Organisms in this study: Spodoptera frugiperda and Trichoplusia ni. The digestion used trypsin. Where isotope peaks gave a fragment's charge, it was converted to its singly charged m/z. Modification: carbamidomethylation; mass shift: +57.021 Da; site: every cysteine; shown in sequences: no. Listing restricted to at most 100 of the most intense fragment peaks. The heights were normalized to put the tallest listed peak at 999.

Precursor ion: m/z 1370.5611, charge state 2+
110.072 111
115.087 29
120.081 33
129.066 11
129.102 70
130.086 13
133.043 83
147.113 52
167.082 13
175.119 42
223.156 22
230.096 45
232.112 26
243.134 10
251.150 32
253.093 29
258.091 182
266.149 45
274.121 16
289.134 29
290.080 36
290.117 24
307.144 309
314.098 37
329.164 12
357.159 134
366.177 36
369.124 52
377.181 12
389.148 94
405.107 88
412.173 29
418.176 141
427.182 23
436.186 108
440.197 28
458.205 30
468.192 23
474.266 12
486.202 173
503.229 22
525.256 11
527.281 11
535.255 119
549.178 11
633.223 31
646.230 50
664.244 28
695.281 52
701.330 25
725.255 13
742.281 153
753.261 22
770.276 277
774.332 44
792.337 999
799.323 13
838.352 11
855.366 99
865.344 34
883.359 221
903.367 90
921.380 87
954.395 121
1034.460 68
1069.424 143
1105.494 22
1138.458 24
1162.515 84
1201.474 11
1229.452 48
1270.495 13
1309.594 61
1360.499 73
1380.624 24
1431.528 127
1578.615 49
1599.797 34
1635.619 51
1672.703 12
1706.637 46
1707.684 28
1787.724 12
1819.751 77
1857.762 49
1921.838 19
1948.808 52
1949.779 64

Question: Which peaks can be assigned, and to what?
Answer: 792.34 [y6] | 307.14 [y2] | 770.28 [b6] | 883.36 [b7] | 258.09 [internal-PC] | 486.20 [internal-EPCV] | 742.28 [a6] | 1069.42 [b9] | 418.18 [y3-H2O] | 357.16 [internal-PCV] | 1431.53 [b12] | 954.40 [b8] | 535.26 [y4] | 110.07 [immonium H] | 436.19 [y3] | 855.37 [a7] | 389.15 [internal-CLD] | 903.37 [y7-H2O] | 405.11 [b3] | 921.38 [y7] | 1162.52 [y10] | 133.04 [immonium C(cam)] | 1819.75 [b16] | 1360.50 [b11] | 129.10 [y1-H2O] | 1034.46 [y8] | 1309.59 [y11] | 147.11 [y1] | 695.28 [y5] | 1948.81 [b17] | 1635.62 [b14] | 646.23 [internal-PCVEC] | 1857.76 [y16] | 1578.62 [b13] | 1229.45 [b10] | 1706.64 [b15] | 230.10 [internal-PC-CO] | 774.33 [y6-H2O] | 366.18 [internal-LDH] | 290.08 [internal-EC] | 865.34 [b7-H2O] | 120.08 [immonium F] | 251.15 [internal-HL] | 633.22 [b5] | 289.13 [y2-H2O] | 253.09 [internal-DH] | 1380.62 [y12] | 290.12 [y2-NH3] | 1105.49 [y9] | 223.16 [internal-HL-CO] | 274.12 [internal-CL] | 130.09 [y1-NH3] | 549.18 [internal-CVEC] | 129.07 [internal-GA] | 243.13 [internal-LE]

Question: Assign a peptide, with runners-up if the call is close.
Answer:
- DECLDHLADCMAFGALEPCVECK (prob. 0.99)

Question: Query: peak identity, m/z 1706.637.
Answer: At m/z 1706.637: b15, corresponding to the first 15 residues (DECLDHLADCMAFGA), charge 1+.

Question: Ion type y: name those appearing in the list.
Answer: y1, y2, y3, y4, y5, y6, y7, y8, y9, y10, y11, y12 and y16.